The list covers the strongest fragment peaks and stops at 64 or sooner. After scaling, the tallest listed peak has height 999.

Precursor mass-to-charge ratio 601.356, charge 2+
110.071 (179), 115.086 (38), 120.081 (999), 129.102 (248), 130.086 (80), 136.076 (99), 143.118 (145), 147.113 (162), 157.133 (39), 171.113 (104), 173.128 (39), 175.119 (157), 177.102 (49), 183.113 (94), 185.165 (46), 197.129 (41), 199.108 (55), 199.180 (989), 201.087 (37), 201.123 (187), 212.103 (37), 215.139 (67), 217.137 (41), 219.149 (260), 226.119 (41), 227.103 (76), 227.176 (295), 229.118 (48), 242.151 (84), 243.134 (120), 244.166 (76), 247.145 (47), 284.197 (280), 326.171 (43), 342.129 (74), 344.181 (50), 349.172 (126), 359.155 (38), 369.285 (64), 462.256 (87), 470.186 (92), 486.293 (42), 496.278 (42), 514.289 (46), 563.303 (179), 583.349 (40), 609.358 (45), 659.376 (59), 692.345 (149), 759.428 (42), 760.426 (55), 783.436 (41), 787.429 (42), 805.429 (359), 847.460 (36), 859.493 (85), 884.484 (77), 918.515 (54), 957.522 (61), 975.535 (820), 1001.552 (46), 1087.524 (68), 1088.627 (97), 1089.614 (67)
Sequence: IIGILETLSDK
Estimated confidence: 0.99
Competing matches: none in contention
Formula: C54H96N12O18
Calculated monoisotopic mass: 1200.6966 Da
Cleavages seen: 9 of 10
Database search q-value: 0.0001
Protein match: MarR family transcriptional regulator (GQ588_13150, A0A857DKP3)
Location: 131-141
Peaks accounted for:
ion	m/z
y1-H2O	129.102
y1-NH3	130.086
int. IG-CO	143.118
y1	147.113
int. IG	171.113
int. LS-CO	173.128
int. LS-H2O	183.113
int. TL-H2O	197.129
a2	199.180
int. LS	201.123
int. TL	215.139
b2	227.176
int. LE	243.134
b3	284.197
int. LET-H2O	326.171
int. LET	344.181
y3	349.172
y4	462.256
y5	563.303
y6	692.345
y7	805.429
y8	918.515
y9-H2O	957.522
y9	975.535
y10	1088.627

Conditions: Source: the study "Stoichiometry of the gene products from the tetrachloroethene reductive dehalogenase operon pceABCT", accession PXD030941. Species of origin: Dehalobacter restrictus. Digestion: trypsin. Acquired on Orbitrap Exploris 480 with HCD.